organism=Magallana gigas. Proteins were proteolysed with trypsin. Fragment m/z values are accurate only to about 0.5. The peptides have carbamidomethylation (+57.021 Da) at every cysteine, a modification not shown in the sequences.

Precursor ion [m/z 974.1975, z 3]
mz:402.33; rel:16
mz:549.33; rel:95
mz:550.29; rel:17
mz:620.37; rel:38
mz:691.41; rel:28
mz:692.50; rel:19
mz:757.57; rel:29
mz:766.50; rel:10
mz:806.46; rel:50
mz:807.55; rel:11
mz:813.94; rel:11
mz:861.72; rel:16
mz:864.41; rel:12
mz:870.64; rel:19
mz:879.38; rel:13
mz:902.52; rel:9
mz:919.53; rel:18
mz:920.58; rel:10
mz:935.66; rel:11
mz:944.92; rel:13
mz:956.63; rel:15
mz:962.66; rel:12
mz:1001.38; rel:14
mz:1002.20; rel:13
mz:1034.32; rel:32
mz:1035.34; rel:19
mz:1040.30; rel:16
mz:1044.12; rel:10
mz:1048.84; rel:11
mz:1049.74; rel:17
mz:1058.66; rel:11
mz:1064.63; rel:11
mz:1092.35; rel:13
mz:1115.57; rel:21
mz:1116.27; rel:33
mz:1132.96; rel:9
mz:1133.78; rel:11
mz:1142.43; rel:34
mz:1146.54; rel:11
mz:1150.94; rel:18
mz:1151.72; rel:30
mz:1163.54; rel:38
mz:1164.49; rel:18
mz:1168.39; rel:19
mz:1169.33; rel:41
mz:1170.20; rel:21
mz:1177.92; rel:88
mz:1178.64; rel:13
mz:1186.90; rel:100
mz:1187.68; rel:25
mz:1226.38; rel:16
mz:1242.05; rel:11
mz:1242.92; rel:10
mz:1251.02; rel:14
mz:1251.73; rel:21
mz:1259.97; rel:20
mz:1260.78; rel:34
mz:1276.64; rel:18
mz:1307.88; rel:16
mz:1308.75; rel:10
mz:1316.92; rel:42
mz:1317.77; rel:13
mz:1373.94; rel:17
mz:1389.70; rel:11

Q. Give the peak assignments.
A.
- y3 +LNR, 402.33
- y4 +F, 549.33
- y5 +A, 620.37
- y6 +A, 691.41
- y7 +D, 806.46
- y8 +I, 919.53
- y10 +ED, 1163.54
- y11 +L, 1276.64
- y12 +L, 1389.70
- y19^2, 1064.63
- b14^2, 766.50
- b16^2 +LL, 879.38
- b22^2, 1186.90
- b24^2 +FL, 1316.92
- b25^2 +N, 1373.94
- y8-NH3, 902.52
- y10-NH3, 1146.54
- b14-H2O^2, 757.57
- b15-H2O^2, 813.94
- b16-H2O^2, 870.64
- b24-H2O^2, 1307.88
- b20^2 or y20^2, 1115.57
- y4+i, 550.29
- y7+i, 807.55
- y8+i, 920.58
- y10+i, 1164.49

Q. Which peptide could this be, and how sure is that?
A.
* LNHLLTTAPEQSIILLEDIDAAFLNR | very high

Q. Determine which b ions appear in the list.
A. b14, b16, b22, b24 and b25.

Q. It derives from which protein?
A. Mitochondrial chaperone BCS1 (A0A8W8I8N0), residues 266 to 291 (shared; other genes: 3).

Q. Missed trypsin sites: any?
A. No, none.

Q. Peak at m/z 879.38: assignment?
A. The signal at m/z 879.38 is annotated b16^2: the first 16 residues (LNHLLTTAPEQSIILL), charge 2+.